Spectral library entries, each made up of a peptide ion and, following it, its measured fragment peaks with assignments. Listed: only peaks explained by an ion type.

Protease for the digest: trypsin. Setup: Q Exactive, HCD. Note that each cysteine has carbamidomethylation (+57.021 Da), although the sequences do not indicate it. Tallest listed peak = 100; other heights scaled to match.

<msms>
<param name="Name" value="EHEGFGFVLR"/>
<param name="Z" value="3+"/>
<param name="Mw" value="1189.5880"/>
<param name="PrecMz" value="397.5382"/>
<mass_to_charge>102.055 110.072 112.087 120.081 158.093 175.119 177.102 194.139 205.098 249.099 267.109 267.674 271.177 288.203 378.142 387.272 435.163 453.174 534.343 572.248 582.232 591.363 600.240 629.268 639.253 657.262 804.333</mass_to_charge>
<relInt>2 7 4 100 3 25 8 3 2 8 10 3 5 38 3 42 7 6 9 2 3 9 3 3 5 12 4</relInt>
<annotation>"a1" "immonium H" "immonium R-NH3" "immonium F" "y1-NH3" "y1" "internal GF-CO" "y3++" "internal GF" "b2-H2O" "b2" "y4++" "y2-NH3" "y2" "b3-H2O" "y3" "b4-H2O" "b4" "y4" "a5" "b5-H2O" "y5" "b5" "a6" "b6-H2O" "b6" "b7"</annotation>
</msms>
Estimated probability: 99%

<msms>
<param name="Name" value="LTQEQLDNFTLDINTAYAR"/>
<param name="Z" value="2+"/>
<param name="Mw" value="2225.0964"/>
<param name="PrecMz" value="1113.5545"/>
<mass_to_charge>101.071 175.119 187.144 197.129 212.103 215.139 230.114 240.098 246.156 258.109 325.188 343.199 359.157 368.158 371.194 386.168 409.221 454.235 472.242 480.258 487.214 581.304 582.294 583.279 600.300 695.351 713.388 808.432 811.386 828.412 923.459 942.452 997.476 1036.544 1089.517 1137.593 1284.659 1398.703 1496.717 1513.733 1626.814 1754.880 1883.915</mass_to_charge>
<relInt>29 20 6 13 5 7 17 14 25 26 25 10 12 6 6 19 34 10 24 22 13 19 13 10 27 63 15 54 5 8 71 8 7 53 11 100 50 47 12 83 49 22 9</relInt>
<annotation>"immonium Q" "y1" "a2" "b2-H2O" "internal TQ-H2O" "b2" "internal TQ" "internal QE-H2O" "y2" "internal QE" "b3-H2O" "b3" "internal TQE" "internal QEQ-H2O" "internal EQL" "internal QEQ" "y3" "b4-H2O" "b4" "y4" "internal TQEQ" "y5" "b5-H2O" "b5-NH3" "b5" "y6" "b6" "y7" "b7-NH3" "b7" "y8" "b8" "y17-H2O++" "y9" "b9" "y10" "y11" "y12" "y13-NH3" "y13" "y14" "y15" "y16"</annotation>
</msms>
Estimated probability: 99%

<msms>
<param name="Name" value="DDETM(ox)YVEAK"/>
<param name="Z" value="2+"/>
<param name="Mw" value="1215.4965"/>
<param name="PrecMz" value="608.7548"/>
<mass_to_charge>102.056 104.053 129.102 130.086 136.076 147.113 200.140 203.066 213.050 218.150 231.061 329.182 347.193 360.104 443.143 446.262 461.152 590.178 692.366 756.363 793.410 857.409 968.438 986.448</mass_to_charge>
<relInt>33 14 34 22 14 43 10 61 9 66 100 42 53 31 19 37 10 13 22 53 31 62 12 24</relInt>
<annotation>"immonium E" "immonium M" "y1-H2O" "y1-NH3" "immonium Y" "y1" "y2-H2O" "a2" "b2-H2O" "y2" "b2" "y3-H2O" "y3" "b3" "b4-H2O" "y4" "b4" "b5-H2O" "y6-CH4SO" "y6" "y7-CH4SO" "y7" "y8-H2O" "y8"</annotation>
</msms>
Estimated probability: 99%

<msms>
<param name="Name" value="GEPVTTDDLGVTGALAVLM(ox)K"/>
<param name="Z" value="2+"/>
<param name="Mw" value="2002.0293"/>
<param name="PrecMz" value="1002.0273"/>
<mass_to_charge>129.103 147.113 159.077 187.072 280.165 284.125 294.149 298.177 355.199 383.193 407.233 433.156 484.243 506.303 577.341 690.429 818.485 855.534 876.991 908.990 919.532 1011.626 1018.606 1075.621 1188.711 1303.738 1354.762 1418.760 1455.805 1519.809 1556.858 1620.855</mass_to_charge>
<relInt>26 25 20 22 30 62 51 61 26 22 80 18 27 41 44 25 40 39 23 53 86 39 20 100 26 27 19 31 19 41 26 52</relInt>
<annotation>"y1-H2O" "y1" "a2" "b2" "internal PVT-H2O" "b3" "y2" "internal PVT" "a4" "b4" "y3" "internal TTDD" "b5" "y4" "y5" "y6" "y8" "y9-CH4SO" "y18-CH4SO++" "y18++" "y9" "y11-CH4SO" "y10" "y11" "y12" "y13" "y14-CH4SO" "y14" "y15-CH4SO" "y15" "y16-CH4SO" "y16"</annotation>
</msms>
Estimated probability: 90%